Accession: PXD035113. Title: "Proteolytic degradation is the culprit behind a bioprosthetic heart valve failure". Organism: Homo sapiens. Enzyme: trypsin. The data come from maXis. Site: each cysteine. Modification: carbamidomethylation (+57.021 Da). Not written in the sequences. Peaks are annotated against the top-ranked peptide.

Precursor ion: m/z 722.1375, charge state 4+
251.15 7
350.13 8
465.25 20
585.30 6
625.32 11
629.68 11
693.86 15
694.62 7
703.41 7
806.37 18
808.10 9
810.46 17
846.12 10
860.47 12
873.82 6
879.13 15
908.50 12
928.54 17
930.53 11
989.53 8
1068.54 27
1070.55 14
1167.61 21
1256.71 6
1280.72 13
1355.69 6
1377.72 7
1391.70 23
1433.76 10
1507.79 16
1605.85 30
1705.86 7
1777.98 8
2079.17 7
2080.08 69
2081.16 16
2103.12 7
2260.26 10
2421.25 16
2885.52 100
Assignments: [(251.15, "b2"), (465.25, "b4"), (625.32, "y5"), (693.86, "y24^4"), (806.37, "b7"), (846.12, "y22^3"), (879.13, "y23^3"), (908.50, "y8"), (989.53, "b17^2"), (1068.54, "y9"), (1167.61, "y10"), (1377.72, "y24-H2O^2"), (1605.85, "b14"), (2421.25, "y21"), (2885.52, "prec")]
Sequence: LHVDPEN[Deamidated]FRLLGNVLVCVLAHHFGK
Conf.: 75%
Alternative assignments: LHVDPENFRLLGN[Deamidated]VLVCVLAHHFGK (10%); another sequence or form (15%)
The site of the modification is ambiguous.
From protein: Hemoglobin subunit beta (HBB, P68871); Protein positions: 97-121; Protein's organism: Homo sapiens; Neutral mass: 2884.521 Da